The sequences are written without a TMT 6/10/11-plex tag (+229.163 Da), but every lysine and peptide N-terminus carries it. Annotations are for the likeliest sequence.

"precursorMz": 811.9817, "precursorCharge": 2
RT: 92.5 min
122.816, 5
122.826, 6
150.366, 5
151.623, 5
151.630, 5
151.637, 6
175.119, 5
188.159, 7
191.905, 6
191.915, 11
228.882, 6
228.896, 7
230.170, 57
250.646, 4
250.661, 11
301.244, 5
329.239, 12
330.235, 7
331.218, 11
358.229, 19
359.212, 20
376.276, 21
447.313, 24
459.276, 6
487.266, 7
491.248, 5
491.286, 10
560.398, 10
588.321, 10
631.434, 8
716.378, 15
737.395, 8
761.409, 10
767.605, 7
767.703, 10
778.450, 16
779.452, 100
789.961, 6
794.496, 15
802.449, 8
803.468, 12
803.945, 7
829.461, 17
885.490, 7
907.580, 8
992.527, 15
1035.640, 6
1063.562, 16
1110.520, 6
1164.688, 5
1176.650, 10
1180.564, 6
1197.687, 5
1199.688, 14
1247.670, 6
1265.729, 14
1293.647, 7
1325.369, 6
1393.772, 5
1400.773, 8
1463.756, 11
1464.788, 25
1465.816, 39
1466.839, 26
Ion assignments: 376.276 y1, 447.313 y2, 560.398 y3, 631.434 y4, 794.496 y5, 907.580 y6, 1035.640 y7, 1164.688 y8, 1265.729 y9, 358.229 b1, 459.276 b2, 588.321 b3, 716.378 b4, 829.461 b5, 992.527 b6, 1063.562 b7, 1176.650 b8, 330.235 a1, 803.468 precursor-NH3^2, 230.170 tag ion
Candidate peptides:
1) QTEQLYAIAK, 99%
Modified residues: only the fixed ones | Formula: C68[13C]8H125N15[15N]2O21 | Share of listed intensity explained: 37% | Bond coverage: 9 of 9 | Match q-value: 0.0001
Probably mixed in: VLAGEADTAYLNR (2+, m/z 811.44): 175.119 y1, 737.395 y6, 885.490 b7, 1180.564 y11, 1293.647 y12

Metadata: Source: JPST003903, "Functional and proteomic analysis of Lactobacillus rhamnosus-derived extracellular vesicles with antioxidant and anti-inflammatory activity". The origin of the sample is Lacticaseibacillus rhamnosus. The sample: strain: BS-Pro-8 (KCTC 15876BP); material: bacterial vesicles (extracellular vesicles and cell-derived vesicles, pooled); method: TMT 6-plex, nano-LC C18, Orbitrap Exploris 480; tmt channels: extracellular vesicles and cell-derived vesicles. Protease: trypsin. The spectra were recorded with HCD fragmentation.